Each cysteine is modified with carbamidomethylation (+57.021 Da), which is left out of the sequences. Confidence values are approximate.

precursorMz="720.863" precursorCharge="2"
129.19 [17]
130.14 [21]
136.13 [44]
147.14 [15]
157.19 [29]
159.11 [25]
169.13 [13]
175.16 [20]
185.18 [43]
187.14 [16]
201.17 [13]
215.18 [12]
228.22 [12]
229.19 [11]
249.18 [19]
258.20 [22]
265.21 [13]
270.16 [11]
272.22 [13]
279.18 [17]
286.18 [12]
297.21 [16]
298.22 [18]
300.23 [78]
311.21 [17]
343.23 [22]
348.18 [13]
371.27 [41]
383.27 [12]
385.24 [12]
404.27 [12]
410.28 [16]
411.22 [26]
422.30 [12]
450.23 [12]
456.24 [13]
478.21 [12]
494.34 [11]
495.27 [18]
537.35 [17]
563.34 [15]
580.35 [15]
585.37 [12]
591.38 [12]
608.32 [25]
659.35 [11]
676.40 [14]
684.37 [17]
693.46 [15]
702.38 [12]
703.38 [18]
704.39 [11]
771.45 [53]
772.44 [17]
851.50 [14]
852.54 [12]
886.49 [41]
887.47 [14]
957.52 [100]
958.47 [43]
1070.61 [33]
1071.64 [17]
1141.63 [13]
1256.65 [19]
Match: LADAIADSFGSFAR, probability 0.99
Calculated mass: 1439.7045 Da
Backbone bonds with an ion: 8 of 13
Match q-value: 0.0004
Source protein: Superoxide dismutase (Tb11.01.7550, Q381J5)
Location: 95-108
Measured neutral mass: 1439.711 Da
Order not fixed by the main ion series: L1-A2, F9-A13
Labelled peaks: 157.19 (a2 or y1-H2O), 175.16 (y1), 185.18 (b2), 228.22 (y2-H2O), 272.22 (a3), 300.23 (b3), 343.23 (a4), 371.27 (b4), 537.35 (y5 or b6-H2O), 684.37 (y6), 771.45 (y7), 772.44 (y7 iso1), 886.49 (y8), 887.47 (y8 iso1), 957.52 (y9), 958.47 (y9 iso1), 1070.61 (y10), 1071.64 (y10 iso1), 1141.63 (y11), 1256.65 (y12)

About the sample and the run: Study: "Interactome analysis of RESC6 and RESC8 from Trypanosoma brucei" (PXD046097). Sampled organism(s): Trypanosoma brucei. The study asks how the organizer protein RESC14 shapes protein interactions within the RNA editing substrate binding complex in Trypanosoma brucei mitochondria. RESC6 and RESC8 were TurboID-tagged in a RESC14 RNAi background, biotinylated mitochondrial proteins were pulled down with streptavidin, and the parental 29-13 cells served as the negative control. The sample: strain: procyclic form 29-13; material: mitochondrial extract; extract: streptavidin pulldown of biotinylated proteins; genotype: parental (no TurboID). The peptides come from proteins digested with trypsin. Note that the data were acquired on Orbitrap Fusion Lumos with HCD fragmentation. Low-resolution MS/MS; allow 0.5 m/z on fragment masses.